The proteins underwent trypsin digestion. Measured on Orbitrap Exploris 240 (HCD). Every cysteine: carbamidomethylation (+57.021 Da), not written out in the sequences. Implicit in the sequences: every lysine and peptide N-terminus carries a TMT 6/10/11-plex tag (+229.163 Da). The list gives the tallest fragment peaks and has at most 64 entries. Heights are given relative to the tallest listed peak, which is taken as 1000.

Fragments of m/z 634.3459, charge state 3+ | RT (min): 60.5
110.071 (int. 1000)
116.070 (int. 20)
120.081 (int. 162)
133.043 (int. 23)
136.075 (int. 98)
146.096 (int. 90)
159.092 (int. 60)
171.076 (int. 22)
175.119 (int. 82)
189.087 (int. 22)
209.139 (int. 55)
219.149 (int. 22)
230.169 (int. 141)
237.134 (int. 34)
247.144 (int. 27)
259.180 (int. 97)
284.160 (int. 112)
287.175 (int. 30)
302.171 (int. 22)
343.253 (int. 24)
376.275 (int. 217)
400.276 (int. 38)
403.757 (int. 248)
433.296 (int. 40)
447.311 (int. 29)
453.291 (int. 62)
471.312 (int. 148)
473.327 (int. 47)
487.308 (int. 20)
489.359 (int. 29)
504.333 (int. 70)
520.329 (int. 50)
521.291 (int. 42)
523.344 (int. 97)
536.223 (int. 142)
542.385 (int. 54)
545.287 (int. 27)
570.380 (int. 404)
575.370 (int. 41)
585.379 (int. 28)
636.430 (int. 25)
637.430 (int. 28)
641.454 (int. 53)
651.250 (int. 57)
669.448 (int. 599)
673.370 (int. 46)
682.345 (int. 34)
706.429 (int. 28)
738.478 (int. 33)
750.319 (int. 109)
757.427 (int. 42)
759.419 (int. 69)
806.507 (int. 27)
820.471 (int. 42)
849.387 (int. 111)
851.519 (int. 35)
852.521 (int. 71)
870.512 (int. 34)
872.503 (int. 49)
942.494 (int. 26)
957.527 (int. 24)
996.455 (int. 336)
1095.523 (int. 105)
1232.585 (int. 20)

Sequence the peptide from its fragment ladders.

The precursor at m/z 634.3459 with charge 3+ has a neutral mass of 1900.016 Da.

y series, C-terminal residue first, counted from water plus a proton (19.018):
y1 175.119: +156.101 = R
y? 536.223: +361.104 = an open gap
y? 651.250: +115.027 = D
y? 750.319: +99.069 = V
y? 849.387: +99.068 = V
y? 996.455: +147.068 = F
y? 1095.523: +99.068 = V
y? 1232.585: +137.062 = H
Gap from the last y ion to MH+: 668.44 = an open gap

Reading from the N-terminal end, the b series starts at a proton (1.007):
b1 343.253: +342.246 = L/I with the terminal +229.16
b2 400.276: +57.023 = G
b3 471.312: +71.036 = A
b4 570.380: +99.068 = V
b5 669.448: +99.068 = V
b6 806.507: +137.059 = H

From these steps alone: LGAVVHVFVVD[361.104 Da]R. Leu and Ile weigh the same, so both are written L.

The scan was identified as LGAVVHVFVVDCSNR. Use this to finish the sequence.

Gap 361.104 -> C[+57.0215]SN (361.106)
The whole peptide comes to 1900.019 Da, against 1900.016 measured.

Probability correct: 99%
Fragment matches:
  110.07 immonium H
  120.08 immonium F
  133.04 immonium C(cam)
  175.12 y1
  209.14 internal VH-CO
  219.15 internal VF-CO
  230.17 whole tag
  237.13 internal VH
  247.14 internal VF
  343.25 b1
  400.28 b2
  403.76 b6(2+)
  453.29 b7(2+)
  471.31 b3
  536.22 y4
  542.39 a4
  570.38 b4
  641.45 a5
  651.25 y5
  669.45 b5
  750.32 y6
  806.51 b6
  849.39 y7
  996.46 y8
  1095.52 y9
  1232.59 y10